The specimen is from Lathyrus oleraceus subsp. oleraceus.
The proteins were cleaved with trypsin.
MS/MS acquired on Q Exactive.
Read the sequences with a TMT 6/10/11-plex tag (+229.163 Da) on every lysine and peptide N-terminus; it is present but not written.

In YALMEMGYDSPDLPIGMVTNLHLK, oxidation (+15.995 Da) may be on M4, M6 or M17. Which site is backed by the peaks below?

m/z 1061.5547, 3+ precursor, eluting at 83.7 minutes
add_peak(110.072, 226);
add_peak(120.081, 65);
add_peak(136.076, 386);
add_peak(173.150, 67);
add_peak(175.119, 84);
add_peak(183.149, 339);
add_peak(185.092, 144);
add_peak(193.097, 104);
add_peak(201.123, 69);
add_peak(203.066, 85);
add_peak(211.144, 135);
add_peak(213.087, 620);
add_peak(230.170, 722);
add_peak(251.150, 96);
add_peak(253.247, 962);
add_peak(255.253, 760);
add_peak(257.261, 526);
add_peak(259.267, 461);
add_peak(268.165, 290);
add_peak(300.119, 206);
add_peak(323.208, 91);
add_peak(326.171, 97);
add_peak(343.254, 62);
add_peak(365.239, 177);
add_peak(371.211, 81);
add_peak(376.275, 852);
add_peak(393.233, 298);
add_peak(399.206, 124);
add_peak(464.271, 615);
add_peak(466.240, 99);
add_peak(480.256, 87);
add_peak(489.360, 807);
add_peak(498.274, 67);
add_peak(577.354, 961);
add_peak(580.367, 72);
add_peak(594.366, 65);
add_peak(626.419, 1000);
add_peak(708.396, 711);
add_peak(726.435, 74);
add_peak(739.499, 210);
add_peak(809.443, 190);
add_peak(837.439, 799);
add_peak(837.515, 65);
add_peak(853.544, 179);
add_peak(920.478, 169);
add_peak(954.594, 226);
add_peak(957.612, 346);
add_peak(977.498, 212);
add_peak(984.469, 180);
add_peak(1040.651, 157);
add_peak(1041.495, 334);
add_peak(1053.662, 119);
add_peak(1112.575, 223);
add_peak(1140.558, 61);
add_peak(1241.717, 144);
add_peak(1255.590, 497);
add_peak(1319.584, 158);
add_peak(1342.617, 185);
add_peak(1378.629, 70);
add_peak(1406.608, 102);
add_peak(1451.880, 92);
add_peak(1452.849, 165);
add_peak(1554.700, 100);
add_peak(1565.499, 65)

The fragment evidence, b4 at 708.396 and b5 at 837.439, agrees with M6 but not with M4. The fragment evidence, b6 at 984.469, b7 at 1041.495 and b9 at 1319.584, agrees with M6 but not with M17. M6 is the site: YALMEM[+15.9949]GYDSPDLPIGMVTNLHLK.

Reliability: near certain
Matched peaks: 110.072 [imm(H)], 136.076 [imm(Y)], 183.149 [int LP-CO], 185.092 [int SP], 201.123 [int VT], 203.066 [int DS], 211.144 [int LP], 213.087 [int PD], 230.170 [cleaved tag], 251.150 [int LH], 268.165 [int PIG], 300.119 [int DSP], 326.171 [int PDL], 365.239 [a1], 376.275 [y1], 393.233 [b1], 399.206 [int PIGM], 464.271 [b2], 466.240 [int TNLH], 489.360 [y2], 498.274 [int PIGMV], 577.354 [b3], 626.419 [y3], 708.396 [b4], 726.435 [y11 2+], 739.499 [y4], 809.443 [a5], 837.439 [b5], 853.544 [y5], 920.478 [b6-CH4SO], 954.594 [y6], 977.498 [b7-CH4SO], 984.469 [b6], 1041.495 [b7], 1053.662 [y7], 1140.558 [b8-CH4SO], 1241.717 [y9], 1255.590 [b9-CH4SO], 1319.584 [b9], 1342.617 [b10-CH4SO], 1378.629 [a10], 1406.608 [b10], 1554.700 [b12-CH4SO]